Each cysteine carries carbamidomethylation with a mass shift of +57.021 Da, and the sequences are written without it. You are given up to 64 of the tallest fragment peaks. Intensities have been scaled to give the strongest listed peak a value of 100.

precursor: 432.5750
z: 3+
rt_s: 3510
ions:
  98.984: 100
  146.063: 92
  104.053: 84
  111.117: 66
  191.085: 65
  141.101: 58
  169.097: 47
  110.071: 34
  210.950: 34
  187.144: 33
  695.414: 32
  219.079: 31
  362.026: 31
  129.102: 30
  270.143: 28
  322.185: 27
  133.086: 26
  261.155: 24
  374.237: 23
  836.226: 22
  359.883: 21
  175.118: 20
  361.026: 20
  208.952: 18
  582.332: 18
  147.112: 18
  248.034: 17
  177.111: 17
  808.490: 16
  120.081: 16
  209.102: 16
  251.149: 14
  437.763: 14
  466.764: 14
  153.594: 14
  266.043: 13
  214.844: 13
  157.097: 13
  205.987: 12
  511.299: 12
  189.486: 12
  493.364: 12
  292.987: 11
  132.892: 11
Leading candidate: MSPATLLAHLNK [99%]
Elemental formula: C57H98N16O16S | Share of listed intensity explained: 37% | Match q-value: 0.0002 | Protein: Argininosuccinate synthase (argG, A0A0K2G8A9) | Location: 239-250 | Neutral mass: 1294.703 Da | Stretches of unproven order: M1-S2, P3-T5
Interpreted peaks: 104.053 = immonium M, 110.071 = immonium H, 129.102 = y1-H2O, 147.112 = y1, 191.085 = a2, 219.079 = b2, 261.155 = y2, 270.143 = internal PAT, 322.185 = internal LAH, 359.883 = y10^3+, 374.237 = y3, 511.299 = y4, 582.332 = y5, 695.414 = y6, 808.490 = y7

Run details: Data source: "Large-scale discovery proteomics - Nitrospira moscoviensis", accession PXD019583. This sample is of Nitrospira moscoviensis origin. Experimental condition: run type: fraction series; strain: M-1; genome: NZ_CP011801.1; material: cells; medium: NOB mineral salts medium with nitrite; setting: membrane bioreactor, steady state; extract: soluble protein fraction, high pH reversed-phase fractionated; fraction: high pH fraction 7. Digestion protease: trypsin. Mass spectrometer used: Q Exactive.